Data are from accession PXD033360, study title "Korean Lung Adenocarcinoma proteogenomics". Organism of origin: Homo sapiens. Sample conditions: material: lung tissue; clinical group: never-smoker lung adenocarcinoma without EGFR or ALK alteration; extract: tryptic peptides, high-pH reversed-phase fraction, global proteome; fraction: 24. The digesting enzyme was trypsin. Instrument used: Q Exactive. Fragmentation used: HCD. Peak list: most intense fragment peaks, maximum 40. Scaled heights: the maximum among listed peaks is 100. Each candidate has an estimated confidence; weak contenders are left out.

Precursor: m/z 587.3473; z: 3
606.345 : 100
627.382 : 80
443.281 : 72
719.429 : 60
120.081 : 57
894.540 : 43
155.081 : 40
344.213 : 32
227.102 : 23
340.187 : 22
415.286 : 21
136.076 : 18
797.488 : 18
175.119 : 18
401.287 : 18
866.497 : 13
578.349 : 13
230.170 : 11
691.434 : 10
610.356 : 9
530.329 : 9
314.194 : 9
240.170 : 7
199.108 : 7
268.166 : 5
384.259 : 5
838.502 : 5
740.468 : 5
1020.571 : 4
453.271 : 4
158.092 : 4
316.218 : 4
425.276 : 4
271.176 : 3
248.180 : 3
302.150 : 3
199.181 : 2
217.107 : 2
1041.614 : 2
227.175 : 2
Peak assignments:
* 175.119 = y1 +R
* 401.287 = y3 +LL
* 530.329 = y4 +E
* 627.382 = y5 +P
* 314.194 = y5(2+)
* 740.468 = y6 +I
* 797.488 = y7 +G
* 894.540 = y8 +P
* 1041.614 = y9 +F
* 344.213 = b1 +(tmt)-N
* 443.281 = b2 +V
* 606.345 = b3 +Y
* 719.429 = b4 +L
* 866.497 = b5 +F
* 1020.571 = b7 +PG
* 158.092 = y1-NH3
* 271.176 = y2-NH3
* 384.259 = y3-NH3
* 610.356 = y5-NH3
* 316.218 = a1
* 415.286 = a2
* 578.349 = a3
* 691.434 = a4
* 838.502 = a5
* 155.081 = int PG
* 199.108 = int PE-CO
* 199.181 = int LL-CO
* 227.102 = int PE
* 227.175 = int LL
* 268.166 = int PGI
* 302.150 = int FPG
* 340.187 = int IPE
* 453.271 = int IPEL
* 120.081 = imm F
* 136.076 = imm Y
* 230.170 = whole tag
Assignment: (tmt)-NVYLFPGIPELLR, probability 99%
Mods: a TMT 6/10/11-plex tag on the N-terminus
Calculated monoisotopic mass: 1759.0235 Da
Error: -2.0 ppm
Backbone bonds with an ion: 11 of 12